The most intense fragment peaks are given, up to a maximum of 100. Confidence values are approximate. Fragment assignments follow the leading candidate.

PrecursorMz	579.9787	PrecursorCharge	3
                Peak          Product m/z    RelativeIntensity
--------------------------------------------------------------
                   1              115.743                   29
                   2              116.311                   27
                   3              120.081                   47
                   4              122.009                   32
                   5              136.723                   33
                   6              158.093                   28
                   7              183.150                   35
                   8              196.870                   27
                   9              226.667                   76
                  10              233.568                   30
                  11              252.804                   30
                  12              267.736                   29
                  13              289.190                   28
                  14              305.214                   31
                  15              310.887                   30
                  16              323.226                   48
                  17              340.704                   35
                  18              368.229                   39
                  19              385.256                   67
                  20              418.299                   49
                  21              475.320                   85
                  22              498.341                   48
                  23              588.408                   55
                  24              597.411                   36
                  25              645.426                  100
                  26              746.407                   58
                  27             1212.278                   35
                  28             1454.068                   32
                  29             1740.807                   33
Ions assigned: 385.256: y3, 498.341: y4, 597.411: y5, 746.407: y6, 418.299: b1, 475.320: b2, 588.408: b3, 645.426: b4, 158.093: y1-NH3, 368.229: y3-NH3, 305.214: whole tag
Peptide: [+304.2071]-LGIGMDTC[+45.9877]VIPLR, confident
Modified residues: a TMTpro tag on the N-terminus and methylthio (MMTS) blocking on C8
Formula: C69[13C]7H133N17[15N]2O20S3
Matched intensity: 48%
Cleavages seen: 8 of 12
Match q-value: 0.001
Protein: Selenide, water dikinase 1 (SEPHS1, P49903)
Residues: 64-76
Species: Homo sapiens

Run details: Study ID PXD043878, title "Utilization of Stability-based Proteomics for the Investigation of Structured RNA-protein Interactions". Derived from Homo sapiens. Experimental condition: strain: LNCaP; material: nuclear lysate. Protease: trypsin. Spectra were acquired by HCD fragmentation; the instrument was Orbitrap Exploris 480.